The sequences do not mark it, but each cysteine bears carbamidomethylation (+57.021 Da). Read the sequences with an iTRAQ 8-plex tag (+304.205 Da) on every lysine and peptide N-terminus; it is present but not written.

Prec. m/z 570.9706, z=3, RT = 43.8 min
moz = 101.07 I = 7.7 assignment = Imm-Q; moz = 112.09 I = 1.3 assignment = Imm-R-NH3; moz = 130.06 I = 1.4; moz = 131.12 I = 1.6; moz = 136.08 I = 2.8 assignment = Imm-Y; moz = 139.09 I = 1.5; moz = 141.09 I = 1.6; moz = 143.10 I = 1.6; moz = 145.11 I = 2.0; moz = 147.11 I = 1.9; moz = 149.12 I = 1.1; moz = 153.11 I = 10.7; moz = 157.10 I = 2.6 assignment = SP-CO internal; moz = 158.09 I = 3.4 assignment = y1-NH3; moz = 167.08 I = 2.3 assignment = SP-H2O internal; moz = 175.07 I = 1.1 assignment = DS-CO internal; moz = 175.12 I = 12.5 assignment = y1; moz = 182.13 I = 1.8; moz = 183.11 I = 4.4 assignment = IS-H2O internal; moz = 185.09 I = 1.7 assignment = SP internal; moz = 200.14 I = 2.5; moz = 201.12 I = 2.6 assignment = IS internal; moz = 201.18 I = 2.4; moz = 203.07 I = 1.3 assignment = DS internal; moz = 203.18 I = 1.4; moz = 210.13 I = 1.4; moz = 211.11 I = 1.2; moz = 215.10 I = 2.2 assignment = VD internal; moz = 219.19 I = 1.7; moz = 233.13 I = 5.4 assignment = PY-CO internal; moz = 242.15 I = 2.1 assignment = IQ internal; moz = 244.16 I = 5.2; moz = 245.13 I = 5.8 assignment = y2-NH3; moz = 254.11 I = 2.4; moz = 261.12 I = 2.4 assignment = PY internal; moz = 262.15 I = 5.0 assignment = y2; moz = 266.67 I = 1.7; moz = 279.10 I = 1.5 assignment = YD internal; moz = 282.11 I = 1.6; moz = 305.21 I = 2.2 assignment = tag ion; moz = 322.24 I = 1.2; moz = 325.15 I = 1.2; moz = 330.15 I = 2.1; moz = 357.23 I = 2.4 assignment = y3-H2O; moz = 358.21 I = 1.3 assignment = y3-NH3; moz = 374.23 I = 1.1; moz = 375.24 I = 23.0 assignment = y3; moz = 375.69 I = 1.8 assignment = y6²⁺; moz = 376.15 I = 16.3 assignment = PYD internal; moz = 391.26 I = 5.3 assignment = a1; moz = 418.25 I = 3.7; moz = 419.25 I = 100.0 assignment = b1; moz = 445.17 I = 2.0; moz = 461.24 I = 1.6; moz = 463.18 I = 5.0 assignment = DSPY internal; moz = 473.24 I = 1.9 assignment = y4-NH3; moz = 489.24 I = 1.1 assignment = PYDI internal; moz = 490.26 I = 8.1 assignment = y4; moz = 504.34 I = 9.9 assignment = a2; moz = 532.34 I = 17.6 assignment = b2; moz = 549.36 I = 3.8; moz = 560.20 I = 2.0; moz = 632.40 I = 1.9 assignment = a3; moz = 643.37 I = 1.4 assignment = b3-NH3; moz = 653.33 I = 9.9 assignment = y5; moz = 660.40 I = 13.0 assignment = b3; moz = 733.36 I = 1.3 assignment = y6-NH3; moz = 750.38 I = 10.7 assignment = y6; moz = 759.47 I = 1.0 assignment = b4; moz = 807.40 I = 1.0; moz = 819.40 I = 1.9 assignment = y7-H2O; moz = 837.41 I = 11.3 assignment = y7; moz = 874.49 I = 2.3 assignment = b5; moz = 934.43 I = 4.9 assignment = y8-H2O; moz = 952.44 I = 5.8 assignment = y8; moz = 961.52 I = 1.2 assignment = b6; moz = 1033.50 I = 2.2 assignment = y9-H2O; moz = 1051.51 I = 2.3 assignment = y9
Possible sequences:
  NIQVDSPYDISR - 0.99
Modifications: only the fixed ones; Elemental formula: C67[13C]7H119N20[15N]O25; Error: +0.5 ppm; Explained intensity: 84%; Source protein: Dolichyl-diphosphooligosaccharide--protein glycosyltransferase subunit 1 (Rpn1, P07153); Observed mass: 1709.890 Da; Residues the ladder does not order: none

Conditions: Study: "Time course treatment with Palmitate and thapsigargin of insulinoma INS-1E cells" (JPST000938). The sample derives from Rattus rattus. Conditions of this sample: material: INS-1E insulinoma cells; strain: INS-1E. The digest was prepared with trypsin. Tandem mass spectra were obtained on LTQ Orbitrap Velos by means of HCD fragmentation.